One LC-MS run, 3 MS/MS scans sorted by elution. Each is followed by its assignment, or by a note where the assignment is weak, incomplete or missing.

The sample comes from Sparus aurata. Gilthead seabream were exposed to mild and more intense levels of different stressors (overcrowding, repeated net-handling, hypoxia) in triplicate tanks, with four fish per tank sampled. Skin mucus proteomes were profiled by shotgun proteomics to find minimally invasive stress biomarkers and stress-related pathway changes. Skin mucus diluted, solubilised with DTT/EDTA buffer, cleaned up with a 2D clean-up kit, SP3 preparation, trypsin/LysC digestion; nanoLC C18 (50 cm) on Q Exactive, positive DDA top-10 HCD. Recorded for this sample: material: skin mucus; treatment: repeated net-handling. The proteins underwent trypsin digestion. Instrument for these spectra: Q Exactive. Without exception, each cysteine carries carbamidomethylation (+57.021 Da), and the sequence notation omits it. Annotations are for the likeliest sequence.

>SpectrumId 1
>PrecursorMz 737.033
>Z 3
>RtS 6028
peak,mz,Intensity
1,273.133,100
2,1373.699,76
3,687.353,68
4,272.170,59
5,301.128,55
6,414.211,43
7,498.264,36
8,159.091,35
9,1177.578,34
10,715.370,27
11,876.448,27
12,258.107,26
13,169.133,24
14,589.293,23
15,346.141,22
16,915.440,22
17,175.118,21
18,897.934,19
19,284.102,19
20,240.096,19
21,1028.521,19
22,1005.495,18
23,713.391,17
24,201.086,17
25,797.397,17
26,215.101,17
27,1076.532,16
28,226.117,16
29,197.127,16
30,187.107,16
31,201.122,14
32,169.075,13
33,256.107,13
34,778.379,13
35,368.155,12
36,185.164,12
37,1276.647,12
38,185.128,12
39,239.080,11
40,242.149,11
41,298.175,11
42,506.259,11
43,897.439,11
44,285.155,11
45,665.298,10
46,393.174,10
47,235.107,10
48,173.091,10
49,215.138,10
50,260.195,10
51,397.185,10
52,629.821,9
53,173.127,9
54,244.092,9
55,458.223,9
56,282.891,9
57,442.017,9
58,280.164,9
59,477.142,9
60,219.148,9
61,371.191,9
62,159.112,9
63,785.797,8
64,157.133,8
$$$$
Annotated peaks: no ion series assigned
Likeliest peptide: unidentified
Some peaks fit a peptide that may have been co-isolated: NWLAEGYPVTAEYSKPEPR, 3+, precursor 736.36. Ions: y1 (175.12), y2 (272.17), b2 (301.13), b3 (414.21), y4 (498.26), y6 (713.39), y8 (1005.50), y9 (1076.53), y10 (1177.58), y11 (1276.65), y12 (1373.70)

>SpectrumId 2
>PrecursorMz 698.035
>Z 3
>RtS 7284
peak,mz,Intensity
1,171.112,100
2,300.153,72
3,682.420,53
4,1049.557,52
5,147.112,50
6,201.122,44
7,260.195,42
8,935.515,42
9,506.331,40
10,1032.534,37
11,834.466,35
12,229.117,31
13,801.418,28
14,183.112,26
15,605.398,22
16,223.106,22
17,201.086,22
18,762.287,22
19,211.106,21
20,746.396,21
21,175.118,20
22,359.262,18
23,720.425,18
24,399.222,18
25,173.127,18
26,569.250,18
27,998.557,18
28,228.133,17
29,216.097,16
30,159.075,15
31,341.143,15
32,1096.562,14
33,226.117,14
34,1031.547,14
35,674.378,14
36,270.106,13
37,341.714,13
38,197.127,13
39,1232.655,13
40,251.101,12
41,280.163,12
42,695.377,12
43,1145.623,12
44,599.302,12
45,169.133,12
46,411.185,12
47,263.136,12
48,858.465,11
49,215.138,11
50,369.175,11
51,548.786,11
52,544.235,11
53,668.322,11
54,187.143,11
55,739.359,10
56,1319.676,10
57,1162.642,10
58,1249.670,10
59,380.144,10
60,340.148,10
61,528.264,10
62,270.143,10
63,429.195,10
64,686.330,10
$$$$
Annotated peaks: y1 +R (175.12), b2 +QP (226.12), b3 +D (341.14), b6 +VVE (668.32), b11 (1096.56), b11^2 (548.79), y9-H2O (1049.56)
Likeliest peptide: QPDVVEGKTAAAEINTHRR
How sure: 30%
Not ruled out: -

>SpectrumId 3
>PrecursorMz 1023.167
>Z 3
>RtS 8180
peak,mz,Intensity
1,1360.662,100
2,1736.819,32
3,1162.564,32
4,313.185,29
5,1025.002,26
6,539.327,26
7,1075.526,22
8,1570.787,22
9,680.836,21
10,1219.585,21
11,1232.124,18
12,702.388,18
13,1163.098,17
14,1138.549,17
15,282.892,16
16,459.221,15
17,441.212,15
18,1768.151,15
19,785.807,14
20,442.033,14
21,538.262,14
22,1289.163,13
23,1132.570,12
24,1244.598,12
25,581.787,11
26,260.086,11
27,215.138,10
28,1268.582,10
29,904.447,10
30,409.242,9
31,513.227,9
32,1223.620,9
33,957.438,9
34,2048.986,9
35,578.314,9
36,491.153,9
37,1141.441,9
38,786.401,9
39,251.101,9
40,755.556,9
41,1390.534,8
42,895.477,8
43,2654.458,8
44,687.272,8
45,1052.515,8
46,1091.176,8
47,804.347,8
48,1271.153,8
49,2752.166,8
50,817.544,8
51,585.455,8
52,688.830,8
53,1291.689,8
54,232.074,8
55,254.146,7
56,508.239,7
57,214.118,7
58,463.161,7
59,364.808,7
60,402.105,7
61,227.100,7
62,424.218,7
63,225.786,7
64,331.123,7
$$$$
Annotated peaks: no ion series assigned
Likeliest peptide: unassigned
Some peaks fit a peptide that may have been co-isolated: SGDACITVLTPSKPLCVESFSDYPPLGR, 3+, precursor 1022.84. Ions: b3 (260.09), b4 (331.12), b5 (491.15), y5 (539.33), y6 (702.39), y8 (904.45), y10 (1138.55)